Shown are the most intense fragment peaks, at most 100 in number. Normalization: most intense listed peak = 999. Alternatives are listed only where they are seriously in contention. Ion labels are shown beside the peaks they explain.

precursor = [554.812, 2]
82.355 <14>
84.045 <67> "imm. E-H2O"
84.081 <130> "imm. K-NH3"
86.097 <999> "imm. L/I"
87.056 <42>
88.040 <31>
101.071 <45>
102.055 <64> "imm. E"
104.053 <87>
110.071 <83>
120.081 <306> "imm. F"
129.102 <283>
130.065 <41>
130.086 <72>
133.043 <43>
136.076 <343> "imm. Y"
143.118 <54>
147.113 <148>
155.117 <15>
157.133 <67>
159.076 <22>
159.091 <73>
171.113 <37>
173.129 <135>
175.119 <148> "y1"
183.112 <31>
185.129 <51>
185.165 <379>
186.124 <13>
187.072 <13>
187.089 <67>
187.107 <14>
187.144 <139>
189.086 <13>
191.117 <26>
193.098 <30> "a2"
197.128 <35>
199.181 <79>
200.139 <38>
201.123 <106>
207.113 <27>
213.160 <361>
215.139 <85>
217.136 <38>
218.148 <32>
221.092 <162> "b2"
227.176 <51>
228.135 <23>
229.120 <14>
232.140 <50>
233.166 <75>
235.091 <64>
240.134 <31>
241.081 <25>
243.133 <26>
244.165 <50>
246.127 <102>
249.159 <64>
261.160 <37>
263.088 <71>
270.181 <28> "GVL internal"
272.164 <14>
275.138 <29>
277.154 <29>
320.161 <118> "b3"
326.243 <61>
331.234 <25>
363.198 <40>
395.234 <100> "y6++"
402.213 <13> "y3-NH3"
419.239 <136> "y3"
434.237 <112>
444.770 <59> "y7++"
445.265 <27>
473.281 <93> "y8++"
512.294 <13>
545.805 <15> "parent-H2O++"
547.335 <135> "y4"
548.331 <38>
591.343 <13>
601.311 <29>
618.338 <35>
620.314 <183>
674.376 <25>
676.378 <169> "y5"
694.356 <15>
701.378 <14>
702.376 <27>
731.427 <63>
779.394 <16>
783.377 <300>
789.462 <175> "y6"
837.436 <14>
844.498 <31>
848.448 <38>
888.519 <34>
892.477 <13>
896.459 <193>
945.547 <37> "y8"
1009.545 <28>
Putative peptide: YGVLEKPFR (0.99)
Theoretical neutral mass: 1107.6077 Da
Matched intensity: 40%
Bond coverage: 7 of 8
Residues the ladder does not order: P7-F8

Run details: The proteins underwent trypsin digestion.